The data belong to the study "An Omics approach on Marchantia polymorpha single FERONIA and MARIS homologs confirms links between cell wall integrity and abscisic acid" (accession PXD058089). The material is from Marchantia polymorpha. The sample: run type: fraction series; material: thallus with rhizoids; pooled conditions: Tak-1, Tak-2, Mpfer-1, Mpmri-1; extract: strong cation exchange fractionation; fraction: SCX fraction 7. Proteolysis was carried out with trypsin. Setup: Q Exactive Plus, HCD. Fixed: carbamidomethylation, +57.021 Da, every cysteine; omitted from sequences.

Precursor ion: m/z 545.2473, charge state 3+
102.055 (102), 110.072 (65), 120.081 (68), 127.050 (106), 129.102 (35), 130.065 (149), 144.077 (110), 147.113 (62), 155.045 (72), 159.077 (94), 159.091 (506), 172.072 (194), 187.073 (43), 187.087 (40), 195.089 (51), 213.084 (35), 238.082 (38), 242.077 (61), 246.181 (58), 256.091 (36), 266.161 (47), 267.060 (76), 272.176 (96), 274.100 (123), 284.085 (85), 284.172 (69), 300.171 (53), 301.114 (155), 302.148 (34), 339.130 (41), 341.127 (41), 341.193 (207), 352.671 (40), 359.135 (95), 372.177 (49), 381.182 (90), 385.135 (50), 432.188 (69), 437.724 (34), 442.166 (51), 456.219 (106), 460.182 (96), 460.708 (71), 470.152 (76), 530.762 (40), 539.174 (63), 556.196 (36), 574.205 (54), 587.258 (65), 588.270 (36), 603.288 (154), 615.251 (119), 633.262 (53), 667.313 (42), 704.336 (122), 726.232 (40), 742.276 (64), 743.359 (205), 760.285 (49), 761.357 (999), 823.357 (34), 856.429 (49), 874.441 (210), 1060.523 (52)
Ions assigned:
- y1, 147.113
- y2, 284.172
- y3, 341.193
- y4, 456.219
- y5, 603.288
- y5++, 302.148
- y6, 704.336
- y6++, 352.671
- y7, 761.357
- y7++, 381.182
- y8, 874.441
- y8++, 437.724
- y9, 1060.523
- y9++, 530.762
- y12++, 667.313
- b2, 172.072
- b3, 301.114
- b6, 574.205
- b7, 760.285
- y1-H2O, 129.102
- y2-H2O, 266.161
- y7-H2O++, 372.177
- y8-H2O, 856.429
- b2-NH3, 155.045
- b3-NH3, 284.085
- b4-NH3, 385.135
- b6-H2O, 556.196
- b7-H2O, 742.276
- a2, 144.077
- internal TG, 159.077
- internal GH, 195.089
- internal TGD-H2O, 256.091
- internal WI-CO, 272.176
- internal TGD, 274.100
- internal WI, 300.171
- internal GDW, 359.135
- internal TGDW, 460.182
- imm(E), 102.055
- imm(H), 110.072
- imm(F), 120.081
- imm(W), 159.091
Plausible peptides:
- NGETGDWIGTFDGHK (prob. 99%)
PTMs: none
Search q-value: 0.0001
From protein: Serine-threonine kinase receptor-associated protein (AXG93_868s1270, A0A176VK06)
Measured neutral mass: 1632.720 Da